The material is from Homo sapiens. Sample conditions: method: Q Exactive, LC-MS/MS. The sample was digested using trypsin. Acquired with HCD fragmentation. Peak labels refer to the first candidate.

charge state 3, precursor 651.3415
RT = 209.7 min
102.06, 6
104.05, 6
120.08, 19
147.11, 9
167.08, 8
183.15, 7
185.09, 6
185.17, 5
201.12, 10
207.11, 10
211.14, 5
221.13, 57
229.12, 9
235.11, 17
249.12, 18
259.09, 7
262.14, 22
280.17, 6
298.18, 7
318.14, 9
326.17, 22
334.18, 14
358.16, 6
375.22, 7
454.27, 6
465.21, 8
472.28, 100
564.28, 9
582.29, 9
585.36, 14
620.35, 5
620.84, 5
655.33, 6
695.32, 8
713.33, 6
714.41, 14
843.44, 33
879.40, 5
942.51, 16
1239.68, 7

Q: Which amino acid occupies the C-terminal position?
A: Lysine, K.

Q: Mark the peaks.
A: 147.11 = y1 | 262.14 = y2 | 375.22 = y3 | 472.28 = y4 | 585.36 = y5 | 843.44 = y7 | 942.51 = y8 | 1239.68 = y11 | 620.35 = y11^2 | 249.12 = b2 | 582.29 = b5 | 713.33 = b6 | 454.27 = y4-H2O | 318.14 = b3-H2O | 465.21 = b4-H2O | 564.28 = b5-H2O | 695.32 = b6-H2O | 879.40 = b8-H2O | 221.13 = a2 | 167.08 = internal PS-H2O | 183.15 = internal IP-CO | 185.09 = internal PS | 201.12 = internal SL | 207.11 = internal FS-CO | 211.14 = internal IP | 229.12 = internal VE | 235.11 = internal FS | 259.09 = internal EE | 280.17 = internal PSL-H2O | 298.18 = internal PSL | 326.17 = internal PLD | 334.18 = internal SFV | 358.16 = internal VEE | 655.33 = internal PSLVEE | 102.06 = Imm-E | 104.05 = Imm-M | 120.08 = Imm-F | 620.84 = y11^2 13C

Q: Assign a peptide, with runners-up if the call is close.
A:
1) TFSFVMPSLVEEIPLDK: 99%